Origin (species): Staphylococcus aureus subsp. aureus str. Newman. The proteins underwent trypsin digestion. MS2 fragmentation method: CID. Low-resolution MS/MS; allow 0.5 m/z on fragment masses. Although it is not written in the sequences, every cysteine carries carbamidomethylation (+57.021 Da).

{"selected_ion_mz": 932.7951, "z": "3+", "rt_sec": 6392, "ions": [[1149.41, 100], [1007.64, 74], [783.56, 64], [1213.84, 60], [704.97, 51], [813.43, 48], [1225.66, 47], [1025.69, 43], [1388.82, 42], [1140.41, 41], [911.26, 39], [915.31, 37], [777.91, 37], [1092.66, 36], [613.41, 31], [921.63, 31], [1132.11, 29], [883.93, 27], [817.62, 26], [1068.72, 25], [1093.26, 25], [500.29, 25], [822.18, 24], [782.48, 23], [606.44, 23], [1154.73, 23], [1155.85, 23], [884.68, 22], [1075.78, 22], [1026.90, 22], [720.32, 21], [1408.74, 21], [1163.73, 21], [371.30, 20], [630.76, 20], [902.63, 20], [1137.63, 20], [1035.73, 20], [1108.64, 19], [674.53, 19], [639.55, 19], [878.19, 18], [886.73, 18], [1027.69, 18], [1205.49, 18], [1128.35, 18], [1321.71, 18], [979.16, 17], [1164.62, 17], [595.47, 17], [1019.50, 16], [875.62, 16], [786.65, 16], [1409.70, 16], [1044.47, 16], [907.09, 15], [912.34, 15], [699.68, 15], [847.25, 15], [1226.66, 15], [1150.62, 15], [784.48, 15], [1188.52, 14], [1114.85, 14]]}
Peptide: K[Label:13C(6)15N(2)]LNEINSDIQNMYAENQGLLETDK[Label:13C(6)15N(2)]
Confidence: favoured
Lower-ranked matches: K[Label:13C(6)15N(2)]INEINSDIQNMYAENQGLLETDK[Label:13C(6)15N(2)] - outside chance
Precursor neutral mass: 2795.363 Da
Interpreted peaks, assuming the first: 371.30: y3; 500.29: y4; 613.41: y5; 783.56: y7; 1025.69: y9; 1154.73: y10; 1225.66: y11; 1388.82: y12; 817.62: y14++; 606.44: b5; 1163.73: b10; 639.55: b11++; 1408.74: b12; 704.97: b12++; 786.65: b13++; 822.18: b14++; 886.73: b15++; 1007.64: b17++; 1092.66: b19++; 1149.41: b20++; 1213.84: b21++; 1137.63: y10-NH3; 1321.71: b23++ or y23-H2O++; 784.48: y7 M+1; 1164.62: b10 M+1; 1226.66: y11 M+1; 1409.70: b12 M+1